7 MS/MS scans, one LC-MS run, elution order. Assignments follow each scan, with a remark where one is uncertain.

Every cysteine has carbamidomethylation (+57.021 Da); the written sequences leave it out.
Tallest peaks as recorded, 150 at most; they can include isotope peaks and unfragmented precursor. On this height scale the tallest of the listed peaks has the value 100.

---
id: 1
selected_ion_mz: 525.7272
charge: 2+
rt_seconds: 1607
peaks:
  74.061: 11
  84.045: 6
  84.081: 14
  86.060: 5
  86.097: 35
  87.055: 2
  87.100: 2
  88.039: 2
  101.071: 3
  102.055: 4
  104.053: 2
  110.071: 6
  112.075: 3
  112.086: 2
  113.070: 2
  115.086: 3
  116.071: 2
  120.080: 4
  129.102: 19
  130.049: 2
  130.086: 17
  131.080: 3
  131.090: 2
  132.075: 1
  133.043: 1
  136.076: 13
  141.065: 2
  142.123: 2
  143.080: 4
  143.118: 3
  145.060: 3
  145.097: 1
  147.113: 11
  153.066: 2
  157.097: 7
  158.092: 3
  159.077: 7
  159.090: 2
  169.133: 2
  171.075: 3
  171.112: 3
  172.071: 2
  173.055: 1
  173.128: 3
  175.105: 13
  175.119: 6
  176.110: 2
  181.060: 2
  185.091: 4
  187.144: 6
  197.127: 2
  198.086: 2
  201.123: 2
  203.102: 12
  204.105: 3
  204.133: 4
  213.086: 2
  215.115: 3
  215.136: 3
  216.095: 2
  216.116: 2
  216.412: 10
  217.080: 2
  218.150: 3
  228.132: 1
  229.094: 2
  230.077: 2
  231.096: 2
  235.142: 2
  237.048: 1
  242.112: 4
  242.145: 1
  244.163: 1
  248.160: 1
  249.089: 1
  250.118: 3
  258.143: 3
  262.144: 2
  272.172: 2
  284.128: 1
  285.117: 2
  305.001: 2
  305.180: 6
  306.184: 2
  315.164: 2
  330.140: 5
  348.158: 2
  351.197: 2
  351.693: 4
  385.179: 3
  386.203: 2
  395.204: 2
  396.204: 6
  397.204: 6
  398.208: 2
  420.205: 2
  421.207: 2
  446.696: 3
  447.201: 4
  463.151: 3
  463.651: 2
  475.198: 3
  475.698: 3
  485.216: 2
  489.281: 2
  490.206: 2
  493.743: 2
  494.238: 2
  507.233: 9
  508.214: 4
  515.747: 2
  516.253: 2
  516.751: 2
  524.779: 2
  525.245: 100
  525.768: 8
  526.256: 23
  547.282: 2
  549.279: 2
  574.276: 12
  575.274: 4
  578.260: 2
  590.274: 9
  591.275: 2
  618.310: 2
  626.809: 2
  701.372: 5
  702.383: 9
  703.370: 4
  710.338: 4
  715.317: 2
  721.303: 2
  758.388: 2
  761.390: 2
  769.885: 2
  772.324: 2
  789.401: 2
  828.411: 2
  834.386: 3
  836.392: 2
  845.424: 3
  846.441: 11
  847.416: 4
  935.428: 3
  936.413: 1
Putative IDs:
1. TGGNM(ox)PGMNR | 70%
2. TGGNMPGM(ox)NR | 20%
Same sequence; the site is what is uncertain.
Peaks accounted for (first sequence): 74.061 [a1] | 87.055 [imm(N)] | 104.053 [imm(M)] | 112.086 [imm(R-NH3)] | 131.080 [a2] | 141.065 [b2-H2O] | 158.092 [y1-NH3] | 159.077 [b2] | 175.119 [y1] | 198.086 [b3-H2O] | 216.095 [b3] | 330.140 [b4] | 420.205 [y3] | 446.696 [y8^2+] | 475.198 [y9^2+] | 475.698 [y9^2+ isotope] | 574.276 [y5] | 575.274 [y5 isotope] | 721.303 [y6]

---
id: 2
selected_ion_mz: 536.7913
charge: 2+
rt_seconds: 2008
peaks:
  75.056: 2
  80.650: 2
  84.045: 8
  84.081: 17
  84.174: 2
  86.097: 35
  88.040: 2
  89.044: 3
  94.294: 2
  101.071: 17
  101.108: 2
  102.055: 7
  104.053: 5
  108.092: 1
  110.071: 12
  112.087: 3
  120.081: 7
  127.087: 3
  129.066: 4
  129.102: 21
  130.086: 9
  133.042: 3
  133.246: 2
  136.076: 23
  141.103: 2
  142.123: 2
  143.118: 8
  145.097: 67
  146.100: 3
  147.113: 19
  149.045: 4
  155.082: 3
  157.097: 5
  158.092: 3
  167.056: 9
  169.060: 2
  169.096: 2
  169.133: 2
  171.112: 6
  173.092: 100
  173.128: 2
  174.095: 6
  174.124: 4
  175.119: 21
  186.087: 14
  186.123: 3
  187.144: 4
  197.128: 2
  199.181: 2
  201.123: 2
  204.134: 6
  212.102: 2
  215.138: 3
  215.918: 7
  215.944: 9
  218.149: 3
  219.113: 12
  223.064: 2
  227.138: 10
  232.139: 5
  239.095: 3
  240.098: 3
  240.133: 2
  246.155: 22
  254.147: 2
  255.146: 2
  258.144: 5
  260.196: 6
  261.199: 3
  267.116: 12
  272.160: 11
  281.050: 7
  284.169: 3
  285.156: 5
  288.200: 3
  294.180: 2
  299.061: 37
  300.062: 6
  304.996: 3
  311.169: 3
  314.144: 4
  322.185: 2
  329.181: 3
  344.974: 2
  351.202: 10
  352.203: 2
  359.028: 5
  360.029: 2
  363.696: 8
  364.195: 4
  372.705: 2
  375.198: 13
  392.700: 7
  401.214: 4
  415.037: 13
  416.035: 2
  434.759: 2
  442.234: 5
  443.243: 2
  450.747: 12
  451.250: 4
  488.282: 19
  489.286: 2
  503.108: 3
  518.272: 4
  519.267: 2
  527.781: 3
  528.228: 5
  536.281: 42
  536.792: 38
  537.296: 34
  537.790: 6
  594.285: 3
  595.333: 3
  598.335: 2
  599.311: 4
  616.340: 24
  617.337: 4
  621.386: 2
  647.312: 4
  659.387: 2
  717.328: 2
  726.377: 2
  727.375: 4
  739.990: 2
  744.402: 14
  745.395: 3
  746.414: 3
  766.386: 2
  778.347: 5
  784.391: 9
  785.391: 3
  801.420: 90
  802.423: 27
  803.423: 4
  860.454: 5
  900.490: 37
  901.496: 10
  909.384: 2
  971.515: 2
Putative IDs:
1. TAVGQQLEAR | 99%
Modifications: none
Peaks accounted for: 84.045 [imm(E-H2O)] | 86.097 [imm(L/I)] | 101.071 [imm(Q)] | 102.055 [imm(E)] | 112.087 [imm(R-NH3)] | 129.102 [internal-VG-CO] | 143.118 [internal-AV-CO] | 145.097 [a2] | 146.100 [a2 isotope] | 155.082 [b2-H2O] | 157.097 [internal-VG] | 158.092 [y1-NH3] | 171.112 [internal-AV] | 173.092 [b2] | 174.095 [b2 isotope] | 175.119 [y1] | 186.087 [internal-GQ] | 246.155 [y2] | 254.147 [b3-H2O] | 272.160 [b3] | 285.156 [internal-VGQ] | 311.169 [b4-H2O] | 314.144 [internal-GQQ] | 329.181 [b4] | 363.696 [y6-H2O^2+] | 364.195 [y6-H2O^2+ isotope] | 372.705 [y6^2+] | 375.198 [y3] | 392.700 [y7-NH3^2+] | 401.214 [y7^2+] | 442.234 [y8-NH3^2+] | 450.747 [y8^2+] | 451.250 [y8^2+ isotope] | 488.282 [y4] | 489.286 [y4 isotope] | 527.781 [prec-H2O^2+] | 536.792 [prec^2+] | 537.296 [prec^2+ isotope] | 598.335 [y5-H2O] | 599.311 [y5-NH3] | 616.340 [y5] | 727.375 [y6-NH3] | 744.402 [y6] | 784.391 [y7-NH3] | 785.391 [y7-NH3 isotope] | 801.420 [y7] | 802.423 [y7 isotope] | 803.423 [y7 2nd isotope] | 900.490 [y8] | 901.496 [y8 isotope]

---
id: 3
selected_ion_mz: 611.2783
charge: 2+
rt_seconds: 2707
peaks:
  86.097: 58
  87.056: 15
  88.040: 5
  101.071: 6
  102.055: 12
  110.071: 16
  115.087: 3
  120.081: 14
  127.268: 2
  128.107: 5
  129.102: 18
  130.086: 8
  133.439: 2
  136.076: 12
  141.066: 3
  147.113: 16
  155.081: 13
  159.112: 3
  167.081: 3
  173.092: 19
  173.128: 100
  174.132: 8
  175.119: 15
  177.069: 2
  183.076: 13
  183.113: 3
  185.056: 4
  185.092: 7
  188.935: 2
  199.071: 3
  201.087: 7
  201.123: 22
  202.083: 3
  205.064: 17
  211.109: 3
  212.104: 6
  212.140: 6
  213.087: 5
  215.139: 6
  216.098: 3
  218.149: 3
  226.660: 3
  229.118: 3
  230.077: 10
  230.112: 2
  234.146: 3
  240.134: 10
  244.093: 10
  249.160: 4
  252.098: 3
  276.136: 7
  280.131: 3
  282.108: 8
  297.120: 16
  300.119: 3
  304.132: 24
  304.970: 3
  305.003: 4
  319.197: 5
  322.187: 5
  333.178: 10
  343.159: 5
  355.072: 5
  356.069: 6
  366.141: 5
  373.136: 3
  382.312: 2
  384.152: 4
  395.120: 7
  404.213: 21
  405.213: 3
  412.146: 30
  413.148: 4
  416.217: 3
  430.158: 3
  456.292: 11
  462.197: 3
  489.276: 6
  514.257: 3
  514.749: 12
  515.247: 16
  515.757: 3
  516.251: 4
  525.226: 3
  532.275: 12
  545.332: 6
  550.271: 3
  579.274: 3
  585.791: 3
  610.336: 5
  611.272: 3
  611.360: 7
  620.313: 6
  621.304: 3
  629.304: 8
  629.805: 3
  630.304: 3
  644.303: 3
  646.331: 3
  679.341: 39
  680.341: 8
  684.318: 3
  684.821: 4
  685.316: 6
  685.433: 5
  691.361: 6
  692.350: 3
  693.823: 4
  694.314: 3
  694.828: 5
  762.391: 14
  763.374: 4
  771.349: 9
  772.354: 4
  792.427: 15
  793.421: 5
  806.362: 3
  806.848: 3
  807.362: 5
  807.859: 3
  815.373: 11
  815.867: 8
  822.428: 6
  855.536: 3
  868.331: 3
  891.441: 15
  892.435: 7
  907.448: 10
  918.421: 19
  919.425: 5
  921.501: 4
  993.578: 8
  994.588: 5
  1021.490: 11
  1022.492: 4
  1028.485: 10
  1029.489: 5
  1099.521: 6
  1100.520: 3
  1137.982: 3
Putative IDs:
1. M(ox)GVFSYSDTAK | 99%
Modifications: oxidation on M1
Peaks accounted for: 88.040 [imm(D)] | 120.081 [imm(F)] | 129.102 [y1-H2O] | 130.086 [y1-NH3] | 136.076 [imm(Y)] | 141.066 [b2-CH4SO] | 147.113 [y1] | 177.069 [a2] | 201.123 [y2-NH3] | 205.064 [b2] | 218.149 [y2] | 240.134 [b3-CH4SO] | 276.136 [a3] | 304.132 [b3] | 319.197 [y3] | 416.217 [y4-H2O] | 579.274 [prec-CH4SO^2+] | 611.272 [prec^2+] | 684.318 [y6] | 771.349 [y7] | 772.354 [y7 isotope] | 918.421 [y8] | 919.425 [y8 isotope]
Apparently also in the isolation window: EANDLFQAGEK, 2+, precursor 611.29. Ions: 201.087 [b2] | 333.178 [y3] | 404.213 [y4] | 430.158 [b4] | 532.275 [y5] | 679.341 [y6] | 792.427 [y7] | 907.448 [y8] | 1021.490 [y9]

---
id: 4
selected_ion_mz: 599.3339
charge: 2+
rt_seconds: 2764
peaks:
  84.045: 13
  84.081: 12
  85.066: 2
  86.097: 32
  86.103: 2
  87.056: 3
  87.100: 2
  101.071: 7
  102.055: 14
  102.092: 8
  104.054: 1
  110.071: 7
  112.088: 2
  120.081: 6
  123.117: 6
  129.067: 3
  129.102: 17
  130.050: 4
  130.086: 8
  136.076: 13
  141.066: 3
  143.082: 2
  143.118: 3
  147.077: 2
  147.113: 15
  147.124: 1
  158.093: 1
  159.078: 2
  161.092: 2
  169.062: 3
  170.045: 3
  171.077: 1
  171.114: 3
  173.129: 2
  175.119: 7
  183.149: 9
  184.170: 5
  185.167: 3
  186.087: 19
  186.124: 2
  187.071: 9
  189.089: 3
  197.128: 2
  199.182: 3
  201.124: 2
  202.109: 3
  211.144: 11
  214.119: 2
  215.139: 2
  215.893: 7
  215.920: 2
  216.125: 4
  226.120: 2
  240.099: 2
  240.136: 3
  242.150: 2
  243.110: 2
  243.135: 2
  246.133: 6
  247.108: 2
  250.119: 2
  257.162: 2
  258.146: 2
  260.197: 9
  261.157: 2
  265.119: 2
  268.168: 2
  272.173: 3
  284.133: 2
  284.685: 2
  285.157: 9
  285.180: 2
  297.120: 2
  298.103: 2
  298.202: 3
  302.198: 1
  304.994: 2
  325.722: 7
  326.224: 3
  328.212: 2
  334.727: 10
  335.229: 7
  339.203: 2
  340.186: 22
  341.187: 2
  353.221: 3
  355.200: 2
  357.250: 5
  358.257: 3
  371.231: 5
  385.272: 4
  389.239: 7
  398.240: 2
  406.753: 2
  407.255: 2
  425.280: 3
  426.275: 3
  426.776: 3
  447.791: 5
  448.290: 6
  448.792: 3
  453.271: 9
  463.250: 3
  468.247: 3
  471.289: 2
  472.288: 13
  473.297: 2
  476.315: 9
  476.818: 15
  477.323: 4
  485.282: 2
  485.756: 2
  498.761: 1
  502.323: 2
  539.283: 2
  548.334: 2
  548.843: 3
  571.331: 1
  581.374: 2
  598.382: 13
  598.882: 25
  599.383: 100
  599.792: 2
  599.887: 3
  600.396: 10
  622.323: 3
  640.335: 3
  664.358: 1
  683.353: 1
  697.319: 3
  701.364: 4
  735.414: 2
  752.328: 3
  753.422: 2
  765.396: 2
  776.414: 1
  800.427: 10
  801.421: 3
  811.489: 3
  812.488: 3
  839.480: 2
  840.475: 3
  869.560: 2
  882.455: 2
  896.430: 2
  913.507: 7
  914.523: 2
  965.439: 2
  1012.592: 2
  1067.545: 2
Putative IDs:
1. ANVIVNDPVTR | 99%
Modifications: none
Peaks accounted for: 86.097 [imm(L/I)] | 87.056 [imm(N)] | 87.100 [imm(L/I) isotope] | 112.088 [imm(R-NH3)] | 158.093 [a2] | 169.062 [b2-NH3] | 175.119 [y1] | 186.087 [b2] | 257.162 [a3] | 285.157 [b3] | 398.240 [b4] | 472.288 [y4] | 683.353 [y6-H2O] | 701.364 [y6] | 800.427 [y7] | 913.507 [y8] | 1012.592 [y9]

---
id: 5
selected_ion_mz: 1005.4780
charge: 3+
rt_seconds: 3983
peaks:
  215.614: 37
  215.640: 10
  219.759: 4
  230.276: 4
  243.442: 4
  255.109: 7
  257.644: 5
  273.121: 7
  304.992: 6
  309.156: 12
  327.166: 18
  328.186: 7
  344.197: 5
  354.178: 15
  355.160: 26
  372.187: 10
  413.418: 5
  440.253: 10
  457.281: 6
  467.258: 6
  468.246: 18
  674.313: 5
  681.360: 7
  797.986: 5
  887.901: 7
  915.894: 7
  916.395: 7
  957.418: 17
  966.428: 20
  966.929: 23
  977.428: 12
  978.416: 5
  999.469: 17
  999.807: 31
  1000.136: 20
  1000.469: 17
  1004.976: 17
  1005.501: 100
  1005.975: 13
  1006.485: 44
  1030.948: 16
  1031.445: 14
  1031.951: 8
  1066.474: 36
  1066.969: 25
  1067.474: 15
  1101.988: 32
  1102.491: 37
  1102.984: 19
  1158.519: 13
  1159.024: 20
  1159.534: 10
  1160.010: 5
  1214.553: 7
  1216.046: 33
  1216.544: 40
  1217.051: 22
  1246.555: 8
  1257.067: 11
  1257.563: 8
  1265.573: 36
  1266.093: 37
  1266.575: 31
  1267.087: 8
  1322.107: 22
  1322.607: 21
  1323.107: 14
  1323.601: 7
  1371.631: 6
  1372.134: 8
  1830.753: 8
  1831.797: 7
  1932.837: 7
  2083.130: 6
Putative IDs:
1. QGSVIVDLAAETGGNCEVTRPGESYNYK | 90%
Modifications: only the fixed ones
Peaks accounted for: 255.109 [b3-H2O] | 273.121 [b3] | 328.186 [internal-IVD] | 354.178 [b4-H2O] | 355.160 [b4-NH3] | 372.187 [b4] | 467.258 [b5-H2O] | 468.246 [b5-NH3] | 674.313 [y5] | 681.360 [b7-H2O] | 915.894 [y16^2+] | 916.395 [y16^2+ isotope] | 957.418 [y8] | 966.428 [y17^2+] | 966.929 [y17^2+ isotope] | 999.469 [prec-H2O^3+] | 999.807 [prec-H2O^3+ isotope] | 1000.136 [prec-H2O^3+ 2nd isotope] | 1000.469 [prec-H2O^3+ 3rd isotope] | 1030.948 [y18^2+] | 1031.445 [y18^2+ isotope] | 1031.951 [y18^2+ 2nd isotope] | 1066.474 [y19^2+] | 1066.969 [y19^2+ isotope] | 1067.474 [y19^2+ 2nd isotope] | 1101.988 [y20^2+] | 1102.491 [y20^2+ isotope] | 1102.984 [y20^2+ 2nd isotope] | 1158.519 [y21^2+] | 1159.024 [y21^2+ isotope] | 1159.534 [y21^2+ 2nd isotope] | 1214.553 [b24^2+] | 1216.046 [y22^2+] | 1216.544 [y22^2+ isotope] | 1217.051 [y22^2+ 2nd isotope] | 1257.067 [y23-NH3^2+] | 1257.563 [y23-NH3^2+ isotope] | 1265.573 [y23^2+] | 1322.107 [y24^2+] | 1322.607 [y24^2+ isotope] | 1323.107 [y24^2+ 2nd isotope] | 1323.601 [y24^2+ 3rd isotope] | 1371.631 [y25^2+] | 1372.134 [y25^2+ isotope]

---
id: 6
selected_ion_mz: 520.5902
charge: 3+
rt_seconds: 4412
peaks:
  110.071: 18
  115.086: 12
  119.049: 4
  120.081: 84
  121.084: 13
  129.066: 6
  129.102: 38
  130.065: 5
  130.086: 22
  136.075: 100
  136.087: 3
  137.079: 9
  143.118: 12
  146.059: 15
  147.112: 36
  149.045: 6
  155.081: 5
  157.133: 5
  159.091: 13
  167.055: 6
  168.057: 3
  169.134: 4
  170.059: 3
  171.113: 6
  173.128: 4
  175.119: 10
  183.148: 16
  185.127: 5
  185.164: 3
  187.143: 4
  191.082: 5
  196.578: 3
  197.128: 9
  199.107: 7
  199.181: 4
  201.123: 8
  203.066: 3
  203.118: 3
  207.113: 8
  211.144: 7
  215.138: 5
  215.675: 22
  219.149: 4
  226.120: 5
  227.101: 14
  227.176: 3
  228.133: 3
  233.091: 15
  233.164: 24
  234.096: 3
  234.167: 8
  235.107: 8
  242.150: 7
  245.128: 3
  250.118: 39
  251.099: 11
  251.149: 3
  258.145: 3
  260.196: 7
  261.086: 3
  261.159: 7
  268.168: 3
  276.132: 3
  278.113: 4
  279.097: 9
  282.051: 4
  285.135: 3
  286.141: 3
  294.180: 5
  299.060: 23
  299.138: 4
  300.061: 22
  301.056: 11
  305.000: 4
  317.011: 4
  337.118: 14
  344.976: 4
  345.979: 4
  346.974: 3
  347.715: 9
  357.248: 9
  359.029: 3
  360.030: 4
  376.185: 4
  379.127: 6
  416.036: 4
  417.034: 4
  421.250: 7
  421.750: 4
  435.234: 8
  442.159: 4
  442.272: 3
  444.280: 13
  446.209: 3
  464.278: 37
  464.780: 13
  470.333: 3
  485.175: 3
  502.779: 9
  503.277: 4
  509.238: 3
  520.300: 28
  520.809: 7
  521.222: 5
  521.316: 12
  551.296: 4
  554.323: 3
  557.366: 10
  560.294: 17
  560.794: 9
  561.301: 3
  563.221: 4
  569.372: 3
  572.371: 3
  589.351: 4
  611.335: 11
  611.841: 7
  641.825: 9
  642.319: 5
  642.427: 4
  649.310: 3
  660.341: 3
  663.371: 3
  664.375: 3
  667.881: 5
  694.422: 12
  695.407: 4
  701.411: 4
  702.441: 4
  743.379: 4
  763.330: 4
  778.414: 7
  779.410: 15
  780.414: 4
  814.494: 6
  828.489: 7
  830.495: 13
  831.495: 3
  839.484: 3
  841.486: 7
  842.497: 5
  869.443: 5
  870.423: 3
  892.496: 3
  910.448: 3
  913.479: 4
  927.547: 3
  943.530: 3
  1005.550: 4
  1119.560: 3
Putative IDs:
1. NYYDYFHLSPIK | 99%
Modifications: none
Peaks accounted for: 110.071 [imm(H)] | 120.081 [imm(F)] | 121.084 [imm(F) isotope] | 129.102 [y1-H2O] | 130.086 [y1-NH3] | 136.075 [imm(Y)] | 137.079 [imm(Y) isotope] | 147.112 [y1] | 250.118 [a2] | 260.196 [y2] | 261.086 [b2-NH3] | 278.113 [b2] | 347.715 [y6^2+] | 357.248 [y3] | 421.250 [y7^2+] | 421.750 [y7^2+ isotope] | 435.234 [internal-HLSP] | 442.159 [internal-YYD] | 444.280 [y4] | 502.779 [y8^2+] | 503.277 [y8^2+ isotope] | 557.366 [y5] | 560.294 [y9^2+] | 560.794 [y9^2+ isotope] | 561.301 [y9^2+ 2nd isotope] | 563.221 [internal-DYFH] | 641.825 [y10^2+] | 694.422 [y6] | 841.486 [y7]

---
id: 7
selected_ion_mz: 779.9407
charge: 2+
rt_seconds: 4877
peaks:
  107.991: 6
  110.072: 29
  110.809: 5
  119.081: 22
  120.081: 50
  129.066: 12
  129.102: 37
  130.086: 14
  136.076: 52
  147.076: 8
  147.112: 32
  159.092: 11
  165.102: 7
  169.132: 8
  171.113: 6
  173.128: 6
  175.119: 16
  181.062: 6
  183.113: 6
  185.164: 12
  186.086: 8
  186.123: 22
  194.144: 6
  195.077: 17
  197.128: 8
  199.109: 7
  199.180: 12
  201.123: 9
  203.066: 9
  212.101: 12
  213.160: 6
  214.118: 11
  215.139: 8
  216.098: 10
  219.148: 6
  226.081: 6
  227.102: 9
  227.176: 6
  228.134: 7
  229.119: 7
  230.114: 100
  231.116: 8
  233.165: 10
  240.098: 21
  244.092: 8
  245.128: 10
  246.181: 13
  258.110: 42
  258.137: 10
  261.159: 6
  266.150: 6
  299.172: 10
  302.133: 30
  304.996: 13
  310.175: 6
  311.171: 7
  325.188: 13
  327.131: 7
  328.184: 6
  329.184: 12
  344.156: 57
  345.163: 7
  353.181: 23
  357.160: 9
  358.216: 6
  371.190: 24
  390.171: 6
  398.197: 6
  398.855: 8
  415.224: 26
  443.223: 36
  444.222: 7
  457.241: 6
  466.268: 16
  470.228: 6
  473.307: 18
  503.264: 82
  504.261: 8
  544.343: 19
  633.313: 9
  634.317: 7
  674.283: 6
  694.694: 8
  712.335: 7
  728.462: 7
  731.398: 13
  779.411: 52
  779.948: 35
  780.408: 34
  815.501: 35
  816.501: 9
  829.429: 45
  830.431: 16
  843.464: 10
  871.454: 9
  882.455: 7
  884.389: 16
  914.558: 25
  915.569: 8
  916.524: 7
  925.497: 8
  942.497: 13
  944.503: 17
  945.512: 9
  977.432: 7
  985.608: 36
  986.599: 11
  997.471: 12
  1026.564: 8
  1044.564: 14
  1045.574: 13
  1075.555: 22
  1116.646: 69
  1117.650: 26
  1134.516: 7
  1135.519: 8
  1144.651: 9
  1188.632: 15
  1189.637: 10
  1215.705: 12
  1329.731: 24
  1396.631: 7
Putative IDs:
1. TQNVMAVSAIANIVK | 90%
Modifications: none
Peaks accounted for: 129.102 [y1-H2O] | 130.086 [y1-NH3] | 147.112 [y1] | 212.101 [b2-H2O] | 230.114 [b2] | 231.116 [b2 isotope] | 246.181 [y2] | 299.172 [internal-IAN] | 327.131 [b3-NH3] | 329.184 [internal-AVSA] | 344.156 [b3] | 345.163 [b3 isotope] | 443.223 [b4] | 444.222 [b4 isotope] | 473.307 [y4] | 544.343 [y5] | 728.462 [y7] | 815.501 [y8] | 816.501 [y8 isotope] | 914.558 [y9] | 915.569 [y9 isotope] | 985.608 [y10] | 1116.646 [y11] | 1117.650 [y11 isotope] | 1215.705 [y12] | 1329.731 [y13]

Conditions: The sample was digested using trypsin. Measured on Q Exactive HF-X (HCD).